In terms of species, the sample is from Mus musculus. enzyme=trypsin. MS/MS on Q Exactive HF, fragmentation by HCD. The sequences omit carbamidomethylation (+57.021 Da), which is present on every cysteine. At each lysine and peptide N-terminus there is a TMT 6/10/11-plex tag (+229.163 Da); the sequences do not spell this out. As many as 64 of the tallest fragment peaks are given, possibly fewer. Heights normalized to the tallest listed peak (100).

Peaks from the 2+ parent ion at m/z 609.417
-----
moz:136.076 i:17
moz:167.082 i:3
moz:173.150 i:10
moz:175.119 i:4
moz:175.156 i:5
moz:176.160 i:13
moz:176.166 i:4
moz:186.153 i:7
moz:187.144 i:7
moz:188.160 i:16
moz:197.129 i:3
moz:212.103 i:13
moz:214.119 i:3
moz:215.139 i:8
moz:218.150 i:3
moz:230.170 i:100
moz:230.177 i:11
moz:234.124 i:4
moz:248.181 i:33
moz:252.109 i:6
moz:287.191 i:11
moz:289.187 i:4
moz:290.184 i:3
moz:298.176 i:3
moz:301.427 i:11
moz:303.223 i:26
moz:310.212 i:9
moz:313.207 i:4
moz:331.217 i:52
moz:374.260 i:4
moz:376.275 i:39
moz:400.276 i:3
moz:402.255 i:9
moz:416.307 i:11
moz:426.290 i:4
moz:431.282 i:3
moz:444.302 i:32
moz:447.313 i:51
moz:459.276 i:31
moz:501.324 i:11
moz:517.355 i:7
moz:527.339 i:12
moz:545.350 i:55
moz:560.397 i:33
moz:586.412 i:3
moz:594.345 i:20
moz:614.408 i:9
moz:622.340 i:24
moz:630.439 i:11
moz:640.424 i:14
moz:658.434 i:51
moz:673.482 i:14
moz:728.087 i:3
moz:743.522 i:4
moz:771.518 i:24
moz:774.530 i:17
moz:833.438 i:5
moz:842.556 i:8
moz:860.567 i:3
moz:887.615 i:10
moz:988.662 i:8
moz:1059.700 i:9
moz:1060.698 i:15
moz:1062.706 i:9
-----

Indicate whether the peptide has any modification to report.
No modifications to list.

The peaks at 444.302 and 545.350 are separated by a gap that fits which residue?
It works out to 101.048, which fits threonine (T) (residue mass 101.048).

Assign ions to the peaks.
187.144 [LT-CO internal], 197.129 [LT-H2O internal], 215.139 [LT internal], 230.170 [cleaved tag], 303.223 [a1], 331.217 [b1], 376.275 [y1], 416.307 [a2], 426.290 [b2-H2O], 444.302 [b2], 447.313 [y2], 517.355 [a3], 527.339 [b3-H2O], 545.350 [b3], 560.397 [y3], 630.439 [a4], 640.424 [b4-H2O], 658.434 [b4], 673.482 [y4], 743.522 [a5], 771.518 [b5], 774.530 [y5], 842.556 [b6], 887.615 [y6]

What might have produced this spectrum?
#1 TLTLIAK, probability 99%

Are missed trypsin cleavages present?
None.

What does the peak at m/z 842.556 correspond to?
Peak m/z 842.556 -> b6: the first 6 residues (TLTLIA), charge 1+.

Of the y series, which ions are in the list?
y1, y2, y3, y4, y5 and y6.